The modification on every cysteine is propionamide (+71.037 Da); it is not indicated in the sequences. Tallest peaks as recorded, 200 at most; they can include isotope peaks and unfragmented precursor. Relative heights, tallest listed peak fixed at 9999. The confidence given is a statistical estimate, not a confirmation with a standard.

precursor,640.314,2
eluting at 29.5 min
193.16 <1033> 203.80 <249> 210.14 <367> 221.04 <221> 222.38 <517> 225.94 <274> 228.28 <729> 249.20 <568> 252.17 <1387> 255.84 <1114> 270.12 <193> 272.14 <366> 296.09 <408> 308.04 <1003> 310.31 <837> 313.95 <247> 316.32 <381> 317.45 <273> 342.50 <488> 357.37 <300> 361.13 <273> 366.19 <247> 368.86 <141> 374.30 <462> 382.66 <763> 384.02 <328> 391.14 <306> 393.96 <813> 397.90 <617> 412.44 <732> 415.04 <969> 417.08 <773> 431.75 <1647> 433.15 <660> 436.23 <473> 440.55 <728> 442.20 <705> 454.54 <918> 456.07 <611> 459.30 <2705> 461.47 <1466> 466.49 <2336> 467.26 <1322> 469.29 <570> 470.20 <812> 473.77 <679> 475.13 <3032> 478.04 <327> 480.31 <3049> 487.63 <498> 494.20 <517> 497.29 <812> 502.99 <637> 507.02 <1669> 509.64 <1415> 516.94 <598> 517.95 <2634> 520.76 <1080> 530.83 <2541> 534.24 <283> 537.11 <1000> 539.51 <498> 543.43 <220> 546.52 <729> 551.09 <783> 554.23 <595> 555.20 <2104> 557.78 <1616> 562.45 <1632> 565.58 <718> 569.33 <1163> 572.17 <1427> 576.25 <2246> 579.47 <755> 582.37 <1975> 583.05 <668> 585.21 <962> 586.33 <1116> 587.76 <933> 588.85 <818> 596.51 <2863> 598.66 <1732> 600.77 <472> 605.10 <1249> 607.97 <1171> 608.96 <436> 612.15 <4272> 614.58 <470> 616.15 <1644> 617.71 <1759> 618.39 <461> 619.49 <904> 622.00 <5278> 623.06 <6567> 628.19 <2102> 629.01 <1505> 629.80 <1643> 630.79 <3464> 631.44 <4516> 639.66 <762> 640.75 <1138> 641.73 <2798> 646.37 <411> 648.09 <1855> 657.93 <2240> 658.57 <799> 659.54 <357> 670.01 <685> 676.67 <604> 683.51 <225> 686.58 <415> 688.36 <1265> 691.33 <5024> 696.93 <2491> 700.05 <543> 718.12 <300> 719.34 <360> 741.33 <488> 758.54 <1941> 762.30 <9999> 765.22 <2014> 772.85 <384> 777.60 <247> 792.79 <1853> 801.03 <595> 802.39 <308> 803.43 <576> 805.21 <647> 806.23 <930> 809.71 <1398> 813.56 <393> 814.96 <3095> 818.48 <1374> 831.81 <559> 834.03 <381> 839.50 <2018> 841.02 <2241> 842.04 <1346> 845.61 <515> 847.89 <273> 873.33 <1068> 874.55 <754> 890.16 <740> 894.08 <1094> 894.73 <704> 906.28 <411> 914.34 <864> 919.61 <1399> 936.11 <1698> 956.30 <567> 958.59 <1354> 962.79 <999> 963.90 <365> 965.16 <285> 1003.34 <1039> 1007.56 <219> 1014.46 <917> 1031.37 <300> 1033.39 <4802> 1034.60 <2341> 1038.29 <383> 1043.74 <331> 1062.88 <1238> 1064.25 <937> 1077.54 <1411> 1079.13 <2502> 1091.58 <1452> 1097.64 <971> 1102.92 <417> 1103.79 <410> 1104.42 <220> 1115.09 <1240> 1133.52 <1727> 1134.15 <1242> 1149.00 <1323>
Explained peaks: 374.30 (y_4), 475.13 (y_5), 691.33 (y_7), 762.30 (y_8), 1077.54 (y_11), 517.95 (b_5), 718.12 (b_7), 805.21 (b_8), 906.28 (b_9), 1133.52 (b_12), 631.44 (precursor-H2O(2+))
Best match: MADSIAESTGAVK
ID confidence: confident
Formula: C52H90N14O21S
Share of listed intensity explained: 14%
Bonds covered: 7 of 12
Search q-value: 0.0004
Protein match: Zinc ABC transporter substrate-binding protein (CPZ25_015310, A0A4P9CAK8)
Residues: 280-292
Protein's organism: Eubacterium maltosivorans
Observed mass: 1278.613 Da
Stretches of unproven order: M1-A2, D3-I5, G10-V12

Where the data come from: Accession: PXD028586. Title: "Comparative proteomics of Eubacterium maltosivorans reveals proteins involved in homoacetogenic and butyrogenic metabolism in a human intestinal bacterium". Sample organism: Eubacterium maltosivorans. Cells harvested at late exponential phase; in-stage-tip preparation with DTT reduction, acrylamide alkylation, on-tip trypsin digestion on C18 membranes; nanoLC-MS/MS on an LTQ-Orbitrap XL. Digestion protease: trypsin. The experiment used CID for fragmentation. Low-resolution MS/MS; allow 0.5 m/z on fragment masses.